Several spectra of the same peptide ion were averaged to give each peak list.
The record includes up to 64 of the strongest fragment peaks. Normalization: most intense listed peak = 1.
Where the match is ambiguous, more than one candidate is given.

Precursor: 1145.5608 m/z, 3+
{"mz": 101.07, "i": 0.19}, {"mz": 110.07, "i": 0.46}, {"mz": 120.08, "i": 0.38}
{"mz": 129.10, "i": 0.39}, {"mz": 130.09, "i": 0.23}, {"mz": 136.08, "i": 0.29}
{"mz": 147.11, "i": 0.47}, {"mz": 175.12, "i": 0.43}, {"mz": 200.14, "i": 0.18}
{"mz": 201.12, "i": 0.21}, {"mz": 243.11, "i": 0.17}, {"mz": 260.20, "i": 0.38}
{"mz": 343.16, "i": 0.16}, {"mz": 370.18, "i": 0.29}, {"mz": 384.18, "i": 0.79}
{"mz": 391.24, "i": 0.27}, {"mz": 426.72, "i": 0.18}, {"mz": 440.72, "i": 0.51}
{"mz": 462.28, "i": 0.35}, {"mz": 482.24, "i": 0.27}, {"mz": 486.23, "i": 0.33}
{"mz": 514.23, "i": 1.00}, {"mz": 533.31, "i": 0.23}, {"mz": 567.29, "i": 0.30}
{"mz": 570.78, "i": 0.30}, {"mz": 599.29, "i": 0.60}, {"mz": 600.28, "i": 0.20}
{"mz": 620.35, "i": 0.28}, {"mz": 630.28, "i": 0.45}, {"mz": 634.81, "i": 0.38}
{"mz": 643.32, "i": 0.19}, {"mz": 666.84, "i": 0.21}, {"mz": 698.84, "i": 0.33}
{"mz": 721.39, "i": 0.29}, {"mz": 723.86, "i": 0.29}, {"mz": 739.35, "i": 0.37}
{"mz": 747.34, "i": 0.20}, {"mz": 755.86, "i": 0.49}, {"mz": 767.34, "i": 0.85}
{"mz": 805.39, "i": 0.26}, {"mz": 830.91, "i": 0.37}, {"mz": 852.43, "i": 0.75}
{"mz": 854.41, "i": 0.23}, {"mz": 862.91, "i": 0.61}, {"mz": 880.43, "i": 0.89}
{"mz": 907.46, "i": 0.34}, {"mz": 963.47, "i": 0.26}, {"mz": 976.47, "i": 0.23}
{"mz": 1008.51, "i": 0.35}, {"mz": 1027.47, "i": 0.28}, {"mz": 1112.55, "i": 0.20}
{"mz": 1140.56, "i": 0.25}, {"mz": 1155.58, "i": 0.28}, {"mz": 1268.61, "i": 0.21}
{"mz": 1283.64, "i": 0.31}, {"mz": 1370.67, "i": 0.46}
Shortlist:
1. REAEGSHIM[+15.9949]LGAQNVDLNLSGAFTGETSAAMLK | 99%
Modified residues: oxidation on M9
Calculated mass: 3433.6606 Da
Backbone bonds with an ion: 25 of 32
Source protein: Triosephosphate isomerase (tpiA, P0A858)
Position in protein: 52-84
Protein's organism: Escherichia coli
Order not fixed by the main ion series: R1-E4, G5-S6, L17-N18, G21-A22, G25-E26
Peak identities: 514.23 (b9²⁺) | 880.43 (b8) | 767.34 (b7) | 384.18 (b7²⁺) | 852.43 (a8) | 862.91 (b16²⁺) | 599.29 (b11²⁺) | 440.72 (b8²⁺) | 755.86 (b14²⁺) | 147.11 (y1) | 110.07 (immonium H) | 1370.67 (y14) | 630.28 (b6) | 129.10 (y1-H2O) | 260.20 (y2) | 634.81 (b12²⁺) | 120.08 (immonium F) | 739.35 (a7) | 462.28 (y4) | 1008.51 (y10) | 907.46 (y9) | 486.23 (b4) | 698.84 (b13²⁺) | 1283.64 (y13) | 570.78 (b10²⁺) | 721.39 (y7) | 1027.47 (b9) | 620.35 (y6) | 1155.58 (y11) | 391.24 (y3) | 963.47 (b9-CH4SO) | 805.39 (b15²⁺) | 1140.56 (b10) | 976.47 (b18²⁺) | 533.31 (y5) | 130.09 (y1-NH3) | 1268.61 (b12) | 201.12 (internal LS) | 1112.55 (a10) | 747.34 (b14-NH3²⁺) | 101.07 (immonium Q) | 243.11 (internal QN) | 343.16 (internal DLN)

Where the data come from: Material from Escherichia coli was analysed. Acquired with HCD fragmentation.